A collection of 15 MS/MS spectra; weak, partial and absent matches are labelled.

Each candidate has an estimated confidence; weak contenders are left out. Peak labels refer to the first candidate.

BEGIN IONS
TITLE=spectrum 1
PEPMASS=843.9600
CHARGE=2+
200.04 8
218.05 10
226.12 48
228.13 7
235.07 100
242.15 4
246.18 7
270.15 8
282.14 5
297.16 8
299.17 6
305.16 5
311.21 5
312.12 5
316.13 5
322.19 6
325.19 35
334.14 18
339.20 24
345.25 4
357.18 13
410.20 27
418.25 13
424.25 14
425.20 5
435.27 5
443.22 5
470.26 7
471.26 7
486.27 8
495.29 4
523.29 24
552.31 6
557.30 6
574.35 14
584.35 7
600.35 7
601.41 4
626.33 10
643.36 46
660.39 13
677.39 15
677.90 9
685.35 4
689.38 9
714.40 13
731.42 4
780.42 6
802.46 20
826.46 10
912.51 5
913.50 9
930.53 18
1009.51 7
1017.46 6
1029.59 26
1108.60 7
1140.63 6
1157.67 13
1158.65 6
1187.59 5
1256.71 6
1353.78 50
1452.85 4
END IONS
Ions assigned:
  246.18 y2 +VK
  345.25 y3 +V
  574.35 y5 +TQ
  689.38 y6 +D
  802.46 y7 +L
  930.53 y8 +Q
  1029.59 y9 +V
  1157.67 y10 +Q
  1256.71 y11 +V
  1353.78 y12 +P
  677.39 y12^2
  1452.85 y13 +V
  235.07 b2 +SM(+15.99)
  334.14 b3 +V
  912.51 y8-18
  913.50 y8-17
  1140.63 y10-17
  316.13 b3-18
  242.15 internal QL
  552.31 internal PVQVQ
Best hit: SM(+15.99)VPVQVQLDTQVVK (prob. 0.99)
Cleavages seen: 11 of 14; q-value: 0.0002; Protein match: Regulator of chromosome condensation 1 (Rcc1, A0A8I6AEW5); Position in protein: 243-257; Taxon: Rattus norvegicus

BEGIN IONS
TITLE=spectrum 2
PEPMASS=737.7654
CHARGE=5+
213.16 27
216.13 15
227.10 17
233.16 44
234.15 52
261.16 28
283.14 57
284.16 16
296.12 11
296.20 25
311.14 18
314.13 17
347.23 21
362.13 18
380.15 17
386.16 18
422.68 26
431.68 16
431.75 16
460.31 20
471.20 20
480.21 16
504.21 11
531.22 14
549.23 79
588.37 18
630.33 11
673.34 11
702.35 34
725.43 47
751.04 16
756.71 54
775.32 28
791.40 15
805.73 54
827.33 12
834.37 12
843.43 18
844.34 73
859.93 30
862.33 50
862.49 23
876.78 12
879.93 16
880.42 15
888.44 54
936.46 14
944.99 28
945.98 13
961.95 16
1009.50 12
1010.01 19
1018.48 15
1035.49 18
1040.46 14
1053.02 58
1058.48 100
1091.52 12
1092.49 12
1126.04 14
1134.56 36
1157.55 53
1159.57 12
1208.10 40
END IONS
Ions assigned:
  347.23 y3 +ISK
  460.31 y4 +L
  588.37 y5 +Q
  725.43 y6 +H
  862.49 y7 +H
  431.75 y7^2
  791.40 y13^2
  859.93 y14^2 +H
  888.44 y15^2 +G
  944.99 y16^2 +I
  630.33 y16^3
  1009.50 y17^2 +E
  673.34 y17^3
  1053.02 y18^2 +S
  702.35 y18^3
  1134.56 y19^2 +Y
  756.71 y19^3
  1208.10 y20^2 +F
  805.73 y20^3
  843.43 y21^3 +I
  549.23 b5
  775.32 b7 +PE
  1058.48 b10 +SPV
  1157.55 b11 +V
  216.13 y2-18
  879.93 y15-17^2
  936.46 y16-17^2
  1126.04 y19-17^2
  531.22 b5-18
  844.34 b8-18
  1040.46 b10-18
  213.16 internal VI
  261.16 internal IF
  284.16 internal SPV
  311.14 internal FY
  1010.01 y17^2 M+1
Best hit: YPSSNPESPVVIFYSEIGHEEFSNIHHQLISK (prob. 0.98)
Cleavages seen: 17 of 31; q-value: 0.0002

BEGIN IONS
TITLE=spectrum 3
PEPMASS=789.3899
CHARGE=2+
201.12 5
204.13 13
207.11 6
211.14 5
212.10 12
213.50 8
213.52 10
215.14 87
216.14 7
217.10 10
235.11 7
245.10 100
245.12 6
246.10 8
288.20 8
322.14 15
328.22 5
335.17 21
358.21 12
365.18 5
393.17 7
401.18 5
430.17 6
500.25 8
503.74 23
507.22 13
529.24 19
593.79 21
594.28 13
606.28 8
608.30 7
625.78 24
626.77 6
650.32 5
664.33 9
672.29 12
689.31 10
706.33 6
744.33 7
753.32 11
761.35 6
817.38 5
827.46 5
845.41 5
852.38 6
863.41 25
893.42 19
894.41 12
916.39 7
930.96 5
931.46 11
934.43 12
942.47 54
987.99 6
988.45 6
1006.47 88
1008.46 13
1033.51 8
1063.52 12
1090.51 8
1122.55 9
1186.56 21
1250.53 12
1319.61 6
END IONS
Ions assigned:
  204.13 y2 +GK
  335.17 y3 +M
  507.22 y5 +GD
  606.28 y6 +V
  753.32 y7 +M(+15.99)
  852.38 y8 +V
  1006.47 y10 +PG
  503.74 y10^2
  1250.53 y12 +PM(+15.99)
  625.78 y12^2
  215.14 b2 +TL
  328.22 b3 +L
  845.41 y9-64
  942.47 y10-64
  988.45 y10-18
  401.18 internal M(+15.99)PGV
  500.25 internal PGVM(+15.99)V
Best hit: TLLPM(+15.99)PGVM(+15.99)VGDMGK (prob. 0.99)
Cleavages seen: 9 of 14; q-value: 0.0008; Protein match: Peroxisomal acyl-coenzyme A oxidase 3 (Acox3, Q63448); Position in protein: 235-249; Taxon: Rattus norvegicus

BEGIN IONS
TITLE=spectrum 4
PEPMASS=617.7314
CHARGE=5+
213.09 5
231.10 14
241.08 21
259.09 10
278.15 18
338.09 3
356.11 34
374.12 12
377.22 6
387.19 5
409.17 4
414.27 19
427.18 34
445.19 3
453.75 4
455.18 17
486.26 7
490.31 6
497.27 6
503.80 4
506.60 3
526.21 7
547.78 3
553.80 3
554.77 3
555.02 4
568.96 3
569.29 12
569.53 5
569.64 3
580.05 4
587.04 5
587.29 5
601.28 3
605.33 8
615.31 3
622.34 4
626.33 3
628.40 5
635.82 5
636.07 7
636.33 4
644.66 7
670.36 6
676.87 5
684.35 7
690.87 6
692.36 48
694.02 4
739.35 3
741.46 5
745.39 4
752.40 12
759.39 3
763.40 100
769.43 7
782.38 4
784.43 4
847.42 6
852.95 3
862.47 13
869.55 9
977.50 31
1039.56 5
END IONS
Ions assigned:
  414.27 y4
  628.40 y6 +TL
  869.55 y9 +GAL
  503.80 y10^2 +H
  784.43 y15^2
  852.95 y16^2 +H
  694.02 y19^3 +THH
  670.36 b6
  769.43 b7 +V
  453.75 b8^2 +H
  553.80 b10^2 +VT
  622.34 b11^2 +H
  690.87 b12^2 +H
  759.39 b13^2 +H
  506.60 b13^3
  644.66 b17^3
  752.40 b7-17
Best hit: RLQNTGVHVTHHHIEDGFHGALTLPGLK (prob. 0.90)
Cleavages seen: 13 of 27; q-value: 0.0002; Protein match: Arylacetamide deacetylase (Aadac, Q9QZH8); Position in protein: 354-381; Taxon: Rattus norvegicus

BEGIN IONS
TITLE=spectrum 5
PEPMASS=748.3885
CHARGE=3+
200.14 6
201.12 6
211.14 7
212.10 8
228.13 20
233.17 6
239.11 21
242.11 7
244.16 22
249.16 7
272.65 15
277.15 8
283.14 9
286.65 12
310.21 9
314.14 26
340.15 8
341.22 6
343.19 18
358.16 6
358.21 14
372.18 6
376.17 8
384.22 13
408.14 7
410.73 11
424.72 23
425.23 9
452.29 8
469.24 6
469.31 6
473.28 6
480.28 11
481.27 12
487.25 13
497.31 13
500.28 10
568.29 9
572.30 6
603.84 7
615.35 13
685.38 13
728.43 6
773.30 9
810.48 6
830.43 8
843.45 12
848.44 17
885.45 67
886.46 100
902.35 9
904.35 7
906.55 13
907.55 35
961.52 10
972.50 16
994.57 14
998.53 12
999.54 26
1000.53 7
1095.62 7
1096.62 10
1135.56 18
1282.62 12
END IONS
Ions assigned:
  358.21 y3 +NPK
  487.25 y4 +E
  615.35 y5 +K
  728.43 y6 +I
  843.45 y7 +D
  972.50 y8 +E
  1135.56 y9 +Y
  568.29 y9^2
  1282.62 y10 +F
  239.11 b2 +HT
  376.17 b3 +H
  572.30 b5 +PV
  286.65 b5^2
  685.38 b6 +L
  343.19 b6^2
  848.44 b7 +Y
  424.72 b7^2
  961.52 b8 +L
  481.27 b8^2
  469.24 y4-18
  358.16 b3-18
  830.43 b7-18
  310.21 internal PVL
  408.14 internal YED
Best hit: HTHPVLYLFYEDIKENPK (prob. 0.99)
Cleavages seen: 13 of 17; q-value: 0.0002; Protein match: Sulfotransferase 1A1 (Sult1a1, P17988); Position in protein: 180-197; Taxon: Rattus norvegicus

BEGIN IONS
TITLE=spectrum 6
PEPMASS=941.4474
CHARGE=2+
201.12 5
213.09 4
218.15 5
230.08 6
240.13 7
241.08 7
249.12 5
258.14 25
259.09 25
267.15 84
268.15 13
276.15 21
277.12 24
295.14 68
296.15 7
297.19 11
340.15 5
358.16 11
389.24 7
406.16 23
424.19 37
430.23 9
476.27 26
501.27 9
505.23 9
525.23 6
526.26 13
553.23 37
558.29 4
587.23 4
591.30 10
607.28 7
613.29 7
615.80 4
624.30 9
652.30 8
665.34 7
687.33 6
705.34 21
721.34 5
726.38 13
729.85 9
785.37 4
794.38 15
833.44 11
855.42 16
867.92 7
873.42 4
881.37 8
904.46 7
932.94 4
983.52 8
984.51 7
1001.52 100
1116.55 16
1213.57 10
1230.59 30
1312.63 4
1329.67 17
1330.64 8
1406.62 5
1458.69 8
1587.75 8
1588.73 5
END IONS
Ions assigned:
  276.15 y2 +EK
  389.24 y3 +L
  476.27 y4 +S
  591.30 y5 +D
  705.34 y6 +N
  833.44 y7 +K
  904.46 y8 +A
  1001.52 y9 +P
  501.27 y9^2
  1116.55 y10 +D
  1230.59 y11 +N
  615.80 y11^2
  1329.67 y12 +V
  665.34 y12^2
  1458.69 y13 +E
  729.85 y13^2
  1587.75 y14 +E
  794.38 y14^2
  867.92 y15^2 +F
  295.14 b2 +FF
  424.19 b3 +E
  553.23 b4 +E
  652.30 b5 +V
  881.37 b7 +ND
  1406.62 b12
  258.14 y2-18
  687.33 y6-18
  983.52 y9-18
  984.51 y9-17
  1213.57 y11-17
  607.28 y11-17^2
  1312.63 y12-17
  721.34 y13-17^2
  785.37 y14-18^2
  1588.73 b14-18
  267.15 a2
  624.30 a5
  932.94 prec-17^2
  241.08 internal EE-18
  259.09 internal EE
  277.12 internal FE
  297.19 internal PAK
  340.15 internal EEV-18
  358.16 internal EEV
  406.16 internal FEE
  505.23 internal FEEV
  526.26 internal PAKND
  613.29 internal PAKNDS
Best hit: FFEEVNDPAKNDSLEK (prob. 0.99)
Cleavages seen: 14 of 15; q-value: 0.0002; Protein match: Very long-chain specific acyl-CoA dehydrogenase, mitochondrial (Acadvl, P45953); Position in protein: 112-127; Taxon: Rattus norvegicus

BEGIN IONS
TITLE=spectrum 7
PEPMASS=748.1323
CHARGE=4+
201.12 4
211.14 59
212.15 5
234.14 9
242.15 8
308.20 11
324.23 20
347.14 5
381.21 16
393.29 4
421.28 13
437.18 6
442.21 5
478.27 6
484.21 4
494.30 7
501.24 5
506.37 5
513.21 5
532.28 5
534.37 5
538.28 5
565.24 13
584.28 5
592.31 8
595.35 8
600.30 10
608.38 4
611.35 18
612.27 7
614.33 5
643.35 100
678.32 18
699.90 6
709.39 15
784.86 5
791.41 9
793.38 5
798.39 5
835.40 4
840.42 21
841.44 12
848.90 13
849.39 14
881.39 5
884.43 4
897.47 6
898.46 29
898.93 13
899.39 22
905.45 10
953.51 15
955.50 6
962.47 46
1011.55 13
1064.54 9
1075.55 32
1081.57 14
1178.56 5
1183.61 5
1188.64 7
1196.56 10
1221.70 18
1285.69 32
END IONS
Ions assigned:
  381.21 y3 +FSK
  494.30 y4 +I
  595.35 y5 +T
  709.39 y6 +N
  840.42 y7 +M
  953.51 y8 +L
  1081.57 y9 +Q
  897.47 y15^2
  513.21 b4
  612.27 b5 +V
  899.39 b8 +GTE
  1196.56 b11 +PSI
  784.86 b14^2 +KED
  848.90 b15^2 +Q
  1075.55 b19^2
  1064.54 y9-17
  532.28 y9-18^2
  881.39 b8-18
  1178.56 b11-18
  347.14 internal MNT
Best hit: LM(+15.99)DHVGTEPSIKEDQVIQLMNTIFSK (prob. 0.99)
Cleavages seen: 13 of 25; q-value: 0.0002; Protein match: Dolichyl-diphosphooligosaccharide--protein glycosyltransferase subunit 2 (Rpn2, P25235); Position in protein: 218-243; Taxon: Rattus norvegicus

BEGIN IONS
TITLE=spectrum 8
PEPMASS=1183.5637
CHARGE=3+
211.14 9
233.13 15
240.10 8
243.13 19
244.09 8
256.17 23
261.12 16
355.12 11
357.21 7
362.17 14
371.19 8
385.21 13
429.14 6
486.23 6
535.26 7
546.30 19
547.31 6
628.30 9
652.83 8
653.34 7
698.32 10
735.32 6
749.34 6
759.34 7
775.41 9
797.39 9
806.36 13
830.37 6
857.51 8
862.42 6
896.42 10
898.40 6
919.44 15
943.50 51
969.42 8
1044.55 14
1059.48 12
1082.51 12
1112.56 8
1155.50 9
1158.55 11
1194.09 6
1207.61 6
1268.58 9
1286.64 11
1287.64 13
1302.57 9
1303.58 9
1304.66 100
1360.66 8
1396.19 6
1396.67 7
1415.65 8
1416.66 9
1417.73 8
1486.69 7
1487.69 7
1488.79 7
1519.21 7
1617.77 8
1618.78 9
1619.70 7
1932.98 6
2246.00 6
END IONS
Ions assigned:
  546.30 y4
  775.41 y6 +TQ
  943.50 y8 +PA
  1044.55 y9 +T
  1207.61 y10 +Y
  1304.66 y11 +P
  652.83 y11^2
  1417.73 y12 +I
  1488.79 y13 +A
  1286.64 y21^2
  256.17 b3 +AAL
  385.21 b4 +E
  628.30 b6 +QD
  759.34 b7 +M
  830.37 b8 +A
  1303.58 b22^2
  1287.64 y11-17
  362.17 internal PYT
  371.19 internal LEQ
  535.26 internal PATQH
  749.34 internal PHWQEA
Best hit: AALEQDMAFWYGPHWQEAIPYTPATQHYVK (prob. 0.90)
Cleavages seen: 14 of 29; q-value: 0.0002; Protein match: Heme oxygenase 1 (Hmox1, P06762); Position in protein: 87-116; Taxon: Rattus norvegicus

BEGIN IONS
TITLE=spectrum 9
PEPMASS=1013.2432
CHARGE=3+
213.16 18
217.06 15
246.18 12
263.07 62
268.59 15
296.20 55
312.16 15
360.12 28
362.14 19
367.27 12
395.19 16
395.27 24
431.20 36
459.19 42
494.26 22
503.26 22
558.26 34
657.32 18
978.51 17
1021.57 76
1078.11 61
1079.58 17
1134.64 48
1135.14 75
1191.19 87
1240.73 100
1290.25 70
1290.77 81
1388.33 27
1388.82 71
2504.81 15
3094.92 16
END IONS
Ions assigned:
  1021.57 y17^2
  1078.11 y18^2 +L
  1134.64 y19^2 +L
  1191.19 y20^2 +L
  1240.73 y21^2 +V
  1290.25 y22^2 +V
  1388.33 y24^2 +PV
  263.07 b2 +M(+15.99)D
  360.12 b3 +P
  459.19 b4 +V
  558.26 b5 +V
  657.32 b6 +V
  395.19 b4-64
  494.26 b5-64
  213.16 internal VL
  1135.14 y19^2 M+1
  1388.82 y24^2 M+1
Best hit: M(+15.99)DPVVVLLLSLFFLLFLSLWRLSSGR (prob. 0.90)
Cleavages seen: 8 of 25; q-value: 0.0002; Protein match: Cytochrome P450 2c13 (Cyp2c13, M0RD38); Position in protein: 1-26; Taxon: Rattus norvegicus

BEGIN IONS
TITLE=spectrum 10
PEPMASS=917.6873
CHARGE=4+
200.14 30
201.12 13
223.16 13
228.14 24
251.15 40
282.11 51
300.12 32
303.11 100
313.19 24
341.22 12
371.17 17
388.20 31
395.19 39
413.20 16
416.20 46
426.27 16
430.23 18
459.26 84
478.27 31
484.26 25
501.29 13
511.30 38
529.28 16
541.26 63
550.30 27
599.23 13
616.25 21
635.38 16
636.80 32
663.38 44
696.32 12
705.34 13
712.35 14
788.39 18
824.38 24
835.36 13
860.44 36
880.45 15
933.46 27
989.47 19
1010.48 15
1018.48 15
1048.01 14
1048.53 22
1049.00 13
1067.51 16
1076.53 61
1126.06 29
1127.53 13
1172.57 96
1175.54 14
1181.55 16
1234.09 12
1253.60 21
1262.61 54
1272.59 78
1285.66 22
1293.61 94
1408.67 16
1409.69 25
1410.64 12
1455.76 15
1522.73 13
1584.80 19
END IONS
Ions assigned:
  511.30 y5
  860.44 y8 +PHD
  989.47 y9 +E
  1175.54 y11 +GE
  1272.59 y12 +P
  636.80 y12^2
  705.34 y13^2 +H
  1522.73 y14 +L
  933.46 y17^2 +ETL
  1048.01 y19^2 +TQ
  1076.53 y20^2 +G
  1126.06 y21^2 +V
  1234.09 y23^2 +SE
  1262.61 y24^2 +G
  303.11 b3 +GMN
  416.20 b4 +L
  529.28 b5 +L
  696.32 y13-18^2
  1067.51 y20-18^2
  1253.60 y24-18^2
  388.20 a4
  341.22 internal NLL
Best hit: GMNLLSGDENLGSEVGTQETLLHPGEEPHDGGHLK (prob. 0.90)
Cleavages seen: 16 of 34; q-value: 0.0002; Protein match: Protein SON (Son, F1MAQ7); Position in protein: 1510-1544; Taxon: Rattus norvegicus

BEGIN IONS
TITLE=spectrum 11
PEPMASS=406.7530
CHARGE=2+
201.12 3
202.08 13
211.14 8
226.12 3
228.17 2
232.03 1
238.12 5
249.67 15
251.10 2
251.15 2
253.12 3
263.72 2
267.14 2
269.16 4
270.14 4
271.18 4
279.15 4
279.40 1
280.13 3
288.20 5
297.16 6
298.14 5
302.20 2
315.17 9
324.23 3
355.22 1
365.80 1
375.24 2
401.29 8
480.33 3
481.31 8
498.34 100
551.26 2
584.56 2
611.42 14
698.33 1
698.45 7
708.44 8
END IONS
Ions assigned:
  288.20 y2 +LR
  401.29 y3 +L
  498.34 y4 +P
  249.67 y4^2
  611.42 y5 +L
  698.45 y6 +S
  202.08 b3 +GGS
  315.17 b4 +L
  271.18 y2-17
  481.31 y4-17
  297.16 b4-18
  201.12 internal SL
Best hit: GGSLPLLR (prob. 0.90)
Cleavages seen: 5 of 7; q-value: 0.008; Protein match: Intestinal cell kinase, isoform CRA_b (Ick, A6I1H9); Position in protein: 99-106; Taxon: Rattus norvegicus

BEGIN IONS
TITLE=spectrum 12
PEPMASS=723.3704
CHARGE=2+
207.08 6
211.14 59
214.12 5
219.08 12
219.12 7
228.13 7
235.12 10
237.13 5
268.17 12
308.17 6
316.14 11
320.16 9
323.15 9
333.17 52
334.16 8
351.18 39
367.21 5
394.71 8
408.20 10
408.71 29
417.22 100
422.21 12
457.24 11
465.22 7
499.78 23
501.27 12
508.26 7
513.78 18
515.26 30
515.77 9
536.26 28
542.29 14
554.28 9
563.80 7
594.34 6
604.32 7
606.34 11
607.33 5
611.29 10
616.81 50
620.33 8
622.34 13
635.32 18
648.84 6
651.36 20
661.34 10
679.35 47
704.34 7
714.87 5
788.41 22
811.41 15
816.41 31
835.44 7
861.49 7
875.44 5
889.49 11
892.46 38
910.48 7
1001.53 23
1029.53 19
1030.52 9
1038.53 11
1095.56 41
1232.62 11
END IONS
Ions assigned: none made
Best hit: unknown

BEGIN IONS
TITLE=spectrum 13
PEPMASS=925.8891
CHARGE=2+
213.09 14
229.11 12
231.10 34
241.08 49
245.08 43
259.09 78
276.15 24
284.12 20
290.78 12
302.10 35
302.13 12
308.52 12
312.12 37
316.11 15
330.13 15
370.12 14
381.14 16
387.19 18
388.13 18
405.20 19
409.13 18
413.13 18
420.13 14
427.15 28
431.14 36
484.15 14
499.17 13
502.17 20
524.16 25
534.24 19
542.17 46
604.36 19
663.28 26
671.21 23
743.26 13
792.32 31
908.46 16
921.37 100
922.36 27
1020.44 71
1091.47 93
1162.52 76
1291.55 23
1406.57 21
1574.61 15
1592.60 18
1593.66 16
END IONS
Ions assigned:
  276.15 y2 +EK
  405.20 y3 +E
  534.24 y4 +E
  663.28 y5 +E
  792.32 y6 +E
  921.37 y7 +E
  259.09 b2 +EE
  388.13 b3 +E
  387.19 y3-18
  241.08 b2-18
  370.12 b3-18
  231.10 a2
  431.14 internal GDEE
Best hit: EEEKNKGDEEEEEEK (prob. 0.95)
Cleavages seen: 8 of 14; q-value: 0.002; Protein match: Calnexin (Canx, P35565); Position in protein: 532-546; Taxon: Rattus norvegicus

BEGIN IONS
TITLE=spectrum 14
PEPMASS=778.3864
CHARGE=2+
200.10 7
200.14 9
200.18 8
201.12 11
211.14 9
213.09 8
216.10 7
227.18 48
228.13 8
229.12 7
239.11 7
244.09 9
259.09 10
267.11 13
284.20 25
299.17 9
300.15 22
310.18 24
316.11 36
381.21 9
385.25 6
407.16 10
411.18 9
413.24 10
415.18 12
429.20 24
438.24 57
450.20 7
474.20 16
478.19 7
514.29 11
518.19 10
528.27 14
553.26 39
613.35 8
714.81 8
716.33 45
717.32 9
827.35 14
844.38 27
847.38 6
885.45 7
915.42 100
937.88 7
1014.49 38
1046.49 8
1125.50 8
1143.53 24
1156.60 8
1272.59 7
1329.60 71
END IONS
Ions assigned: none made
Best hit: none found

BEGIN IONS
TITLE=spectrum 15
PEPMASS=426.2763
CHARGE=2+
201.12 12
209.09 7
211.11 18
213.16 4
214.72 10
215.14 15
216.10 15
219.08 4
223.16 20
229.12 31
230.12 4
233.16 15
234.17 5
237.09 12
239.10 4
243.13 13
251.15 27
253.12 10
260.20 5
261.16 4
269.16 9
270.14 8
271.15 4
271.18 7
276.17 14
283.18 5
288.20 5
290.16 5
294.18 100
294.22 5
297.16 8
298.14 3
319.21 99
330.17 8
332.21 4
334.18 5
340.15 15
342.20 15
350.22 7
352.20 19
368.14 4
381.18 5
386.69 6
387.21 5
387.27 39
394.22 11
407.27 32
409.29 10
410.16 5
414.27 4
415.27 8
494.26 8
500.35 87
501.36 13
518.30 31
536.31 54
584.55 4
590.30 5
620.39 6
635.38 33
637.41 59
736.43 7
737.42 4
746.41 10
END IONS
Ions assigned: none made
Best hit: no confident match

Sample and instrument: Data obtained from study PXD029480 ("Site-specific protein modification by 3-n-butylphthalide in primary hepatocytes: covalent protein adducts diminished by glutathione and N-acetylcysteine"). Organism: Rattus norvegicus. The proteins were cleaved with trypsin. Instrument of acquisition: Q Exactive HF-X.